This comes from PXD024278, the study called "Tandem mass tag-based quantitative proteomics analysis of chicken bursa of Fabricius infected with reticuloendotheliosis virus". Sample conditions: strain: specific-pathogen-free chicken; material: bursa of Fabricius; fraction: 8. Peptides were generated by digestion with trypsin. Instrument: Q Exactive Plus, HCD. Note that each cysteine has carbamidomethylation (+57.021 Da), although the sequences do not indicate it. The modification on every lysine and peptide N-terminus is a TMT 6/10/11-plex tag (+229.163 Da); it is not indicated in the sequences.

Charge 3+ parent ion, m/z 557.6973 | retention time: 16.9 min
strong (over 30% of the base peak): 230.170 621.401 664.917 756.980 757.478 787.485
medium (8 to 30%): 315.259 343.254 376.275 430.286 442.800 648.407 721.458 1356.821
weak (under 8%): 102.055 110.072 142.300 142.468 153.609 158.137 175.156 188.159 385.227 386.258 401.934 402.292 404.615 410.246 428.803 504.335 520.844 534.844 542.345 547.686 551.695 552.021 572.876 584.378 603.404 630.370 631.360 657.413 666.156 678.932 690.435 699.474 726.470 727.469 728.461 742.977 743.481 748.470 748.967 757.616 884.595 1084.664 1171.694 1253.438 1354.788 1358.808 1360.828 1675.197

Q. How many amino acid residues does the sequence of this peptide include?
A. Peptide length = 9 residues.

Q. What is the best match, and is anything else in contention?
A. LSPKPSVQK
Reliability: 0.99

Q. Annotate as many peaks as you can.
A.
mz,ion
230.17,whole tag
315.26,a1
343.25,b1
376.28,y1
402.29,a2
430.29,b2
442.80,b4^2+
504.34,y2
534.84,b6^2+
542.35,int. SPK
551.70,prec-H2O^3+
552.02,prec-NH3^3+
572.88,y6^2+
584.38,b7^2+
603.40,y3
621.40,y7^2+
648.41,b8^2+
664.92,y8^2+
690.44,y4
787.49,y5
884.60,b4

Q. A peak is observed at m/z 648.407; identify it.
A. m/z 648.407 is b8^2+: the first 8 residues (LSPKPSVQ), charge 2+.

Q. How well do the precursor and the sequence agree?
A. The theoretical m/z is 557.6973, which gives an error of +0.1 ppm.